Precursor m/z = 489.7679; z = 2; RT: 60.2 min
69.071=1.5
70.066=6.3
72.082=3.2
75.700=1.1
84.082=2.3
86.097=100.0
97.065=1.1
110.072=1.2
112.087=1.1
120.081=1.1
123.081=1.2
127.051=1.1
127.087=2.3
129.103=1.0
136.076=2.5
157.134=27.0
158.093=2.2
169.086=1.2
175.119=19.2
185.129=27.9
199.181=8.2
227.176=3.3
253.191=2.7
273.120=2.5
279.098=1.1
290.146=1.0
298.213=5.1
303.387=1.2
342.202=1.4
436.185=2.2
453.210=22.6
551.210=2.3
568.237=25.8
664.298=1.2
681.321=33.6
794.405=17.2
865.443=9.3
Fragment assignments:
86.10  imm L/I
112.09  imm R-17
136.08  imm Y
157.13  a_2
158.09  y_1-17
175.12  y_1
185.13  b_2
199.18  int(IL-28)
227.18  int(IL)
273.12  y_2-17
279.10  int(DY)
290.15  y_2
298.21  b_3
342.20  int(ILD)
436.19  y_3-17
453.21  y_3
551.21  y_4-17
568.24  y_4
664.30  y_5-17
681.32  y_5
794.41  y_6
865.44  y_7
Top candidate: LAILDYDR
Certainty: 99%
Next best: none close
Modifications: none; Precursor error: +3.1 ppm; Explained intensity: 92%; Cleavages seen: 7 of 7; Measured neutral mass: 977.521 Da; Order not fixed by the main ion series: none

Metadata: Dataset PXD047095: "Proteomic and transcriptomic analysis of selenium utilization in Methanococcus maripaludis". The sample derives from Methanococcus maripaludis. The study asks which genes and proteins of the methanogenic archaeon Methanococcus maripaludis respond to selenium supply. Five replicate cultures grown with selenite (culture 0) were serially passaged eight times in selenium-free medium (cultures 1 to 8), and the proteome and transcriptome of selenium-adequate and selenium-depleted cells were compared. Selenium sources and putative transporter mutants were further tested with a reporter strain. The sample: strain: JJ (DSM 2067); genome: CP026606; material: cells; medium: McSe medium. The proteins were cleaved with trypsin. The instrument in this experiment was Q Exactive; ions were fragmented by HCD.